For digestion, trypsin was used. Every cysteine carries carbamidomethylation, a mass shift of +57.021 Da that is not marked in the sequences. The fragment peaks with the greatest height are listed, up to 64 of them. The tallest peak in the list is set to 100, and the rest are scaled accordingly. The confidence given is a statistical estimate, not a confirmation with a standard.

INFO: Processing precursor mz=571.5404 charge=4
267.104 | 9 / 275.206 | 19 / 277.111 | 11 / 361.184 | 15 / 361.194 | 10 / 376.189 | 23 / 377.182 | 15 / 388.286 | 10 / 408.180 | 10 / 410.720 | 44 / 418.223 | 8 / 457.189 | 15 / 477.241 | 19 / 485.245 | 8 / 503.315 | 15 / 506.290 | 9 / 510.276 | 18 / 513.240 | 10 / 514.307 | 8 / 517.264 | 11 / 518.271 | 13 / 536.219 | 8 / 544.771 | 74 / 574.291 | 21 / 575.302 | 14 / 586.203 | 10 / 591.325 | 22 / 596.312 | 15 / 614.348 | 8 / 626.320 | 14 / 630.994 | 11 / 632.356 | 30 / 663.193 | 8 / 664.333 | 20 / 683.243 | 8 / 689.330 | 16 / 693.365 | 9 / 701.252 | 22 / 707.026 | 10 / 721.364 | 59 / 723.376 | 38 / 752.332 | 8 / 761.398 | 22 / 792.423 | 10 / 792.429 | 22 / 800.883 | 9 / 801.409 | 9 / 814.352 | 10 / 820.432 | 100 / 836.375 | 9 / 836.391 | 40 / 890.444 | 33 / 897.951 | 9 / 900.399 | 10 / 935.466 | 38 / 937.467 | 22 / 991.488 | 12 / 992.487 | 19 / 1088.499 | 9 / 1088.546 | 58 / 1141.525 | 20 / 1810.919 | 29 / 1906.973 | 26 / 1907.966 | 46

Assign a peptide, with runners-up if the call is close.
#1 FLDPPLHEFVPTEEEDIKK: 99%

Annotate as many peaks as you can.
275.21: y(2)
376.19: b(3)
388.29: y(3)
410.72: b(7)++
457.19: int PTEE
477.24: int PLHE
503.32: y(4)
513.24: int HEFV
544.77: y(9)++
614.35: y(5)-H2O
632.36: y(5)
721.36: int PPLHEF
723.38: int PLHEFV
761.40: y(6)
800.88: y(13)++
820.43: b(7)
890.44: y(7)
991.49: y(8)
1088.55: y(9)
1810.92: y(15)
1907.97: y(16)